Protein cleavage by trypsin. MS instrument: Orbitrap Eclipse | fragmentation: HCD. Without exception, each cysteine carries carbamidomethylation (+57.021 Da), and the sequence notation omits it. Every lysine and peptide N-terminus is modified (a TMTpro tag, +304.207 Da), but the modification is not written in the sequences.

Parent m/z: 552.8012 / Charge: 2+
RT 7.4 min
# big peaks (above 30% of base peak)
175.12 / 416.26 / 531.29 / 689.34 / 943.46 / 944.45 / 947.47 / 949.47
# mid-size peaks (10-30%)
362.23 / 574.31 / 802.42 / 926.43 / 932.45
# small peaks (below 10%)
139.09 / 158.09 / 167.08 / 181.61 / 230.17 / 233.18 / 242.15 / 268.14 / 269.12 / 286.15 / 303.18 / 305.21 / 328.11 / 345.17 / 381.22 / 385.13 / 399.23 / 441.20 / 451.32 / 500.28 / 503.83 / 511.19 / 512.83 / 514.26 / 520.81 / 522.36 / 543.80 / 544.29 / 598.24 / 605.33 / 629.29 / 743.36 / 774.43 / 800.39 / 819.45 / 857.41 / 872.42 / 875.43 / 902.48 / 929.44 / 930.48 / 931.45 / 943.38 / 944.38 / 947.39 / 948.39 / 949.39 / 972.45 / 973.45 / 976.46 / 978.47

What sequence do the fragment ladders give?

The precursor m/z of 552.8012 at charge 2+ translates to a neutral mass of 1103.588 Da.

y series, reading in from the C-terminus, initial value water plus a proton (19.018):
y1 175.12: +156.10 = R
y2 303.18: +128.06 = Q
y3 416.26: +113.08 = L/I
y4 531.29: +115.03 = D
y6 743.36: +212.07 = possibly D + P
Interval from the last y ion to the full peptide (MH+): 361.24 = G with the terminal +304.21

b ions, from the N-terminus, starting at a proton (1.007):
b1 362.23: +361.22 = G with the terminal +304.21
b3 574.31: +212.08 = possibly D + P
b4 689.34: +115.03 = D
b5 802.42: +113.08 = L/I
b6 930.48: +128.06 = Q
From the final b ion to the full peptide (MH+, water subtracted): 156.10 = R

That gives G<gap 212.08>DLQR; these steps do not settle the rest. L stands for leucine or isoleucine, which have the same mass.

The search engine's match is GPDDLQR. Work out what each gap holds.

212.08 Da is PD, whose residues add up to 212.080.
Peptide mass: 1103.590 Da (calculated).

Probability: 98%
Marked peaks: 158.09 y1-NH3 | 175.12 y1 | 242.15 internal LQ | 286.15 y2-NH3 | 303.18 y2 | 305.21 whole tag | 328.11 internal PDD | 362.23 b1 | 399.23 y3-NH3 | 416.26 y3 | 441.20 internal PDDL | 514.26 y4-NH3 | 531.29 y4 | 543.80 precursor-H2O^2 | 544.29 precursor-NH3^2 | 574.31 b3 | 629.29 y5-NH3 | 689.34 b4 | 743.36 y6 | 774.43 a5 | 802.42 b5 | 902.48 a6 | 930.48 b6